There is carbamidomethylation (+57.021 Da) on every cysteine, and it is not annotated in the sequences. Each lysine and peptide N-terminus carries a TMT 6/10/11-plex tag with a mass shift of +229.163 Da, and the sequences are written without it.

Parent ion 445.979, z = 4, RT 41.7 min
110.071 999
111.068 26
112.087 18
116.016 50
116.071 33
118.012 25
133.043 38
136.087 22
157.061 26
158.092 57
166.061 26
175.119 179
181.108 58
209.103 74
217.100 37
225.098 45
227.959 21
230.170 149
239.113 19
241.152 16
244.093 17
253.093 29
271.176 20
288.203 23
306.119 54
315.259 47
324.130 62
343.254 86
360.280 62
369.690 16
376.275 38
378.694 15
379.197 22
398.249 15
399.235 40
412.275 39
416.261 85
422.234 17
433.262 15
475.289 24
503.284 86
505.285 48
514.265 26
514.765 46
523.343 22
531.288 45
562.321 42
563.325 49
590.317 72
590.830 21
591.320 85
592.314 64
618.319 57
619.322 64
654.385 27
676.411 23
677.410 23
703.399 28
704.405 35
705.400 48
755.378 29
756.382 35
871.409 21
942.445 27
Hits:
  LCSIHADHSDQIR [0.99]
Formula: C71[13C]4H122N23[15N]O24S; Monoisotopic mass: 1779.8889 Da; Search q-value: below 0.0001; From protein: Spectrin alpha chain (alpha-Spec, P13395); Position in protein: 324-336; Protein's organism: Drosophila melanogaster; Measured neutral mass: 1779.887 Da; Stretches of unproven order: H5-D7
Fragment annotation:
110.071 999 Imm-H
111.068 26 n/a
112.087 18 Imm-R-NH3
116.016 50 n/a
116.071 33 n/a
118.012 25 n/a
133.043 38 Imm-C(cam)
136.087 22 n/a
157.061 26 n/a
158.092 57 y1-NH3
166.061 26 n/a
175.119 179 y1
181.108 58 HA-CO internal
209.103 74 HA internal
217.100 37 n/a
225.098 45 HS internal
227.959 21 n/a
230.170 149 intact tag
239.113 19 n/a
241.152 16 n/a
244.093 17 DQ internal
253.093 29 DH internal
271.176 20 y2-NH3
288.203 23 y2
306.119 54 n/a
315.259 47 a1
324.130 62 HAD internal
343.254 86 b1
360.280 62 n/a
369.690 16 n/a
376.275 38 n/a
378.694 15 n/a
379.197 22 n/a
398.249 15 y3-H2O
399.235 40 y3-NH3
412.275 39 n/a
416.261 85 y3
422.234 17 n/a
433.262 15 n/a
475.289 24 a2
503.284 86 b2
505.285 48 n/a
514.265 26 y4-NH3
514.765 46 n/a
523.343 22 n/a
531.288 45 y4
562.321 42 a3
563.325 49 n/a
590.317 72 b3
590.830 21 n/a
591.320 85 n/a
592.314 64 n/a
618.319 57 y5
619.322 64 n/a
654.385 27 n/a
676.411 23 n/a
677.410 23 n/a
703.399 28 b4
704.405 35 n/a
705.400 48 n/a
755.378 29 y6
756.382 35 n/a
871.409 21 n/a
942.445 27 n/a

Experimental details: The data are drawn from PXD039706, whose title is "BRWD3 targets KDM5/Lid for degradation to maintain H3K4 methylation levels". The sample was sourced from Drosophila melanogaster. Sample conditions: material: embryos; time: 18-24 h after egg laying; extract: anti-HA immunoprecipitation; mixed conditions: BRWD3-HA IP and Oregon-R control IP, 3 replicates each. Enzymatic digestion was performed using trypsin. Mass spectrometer Orbitrap Fusion, fragmentation HCD.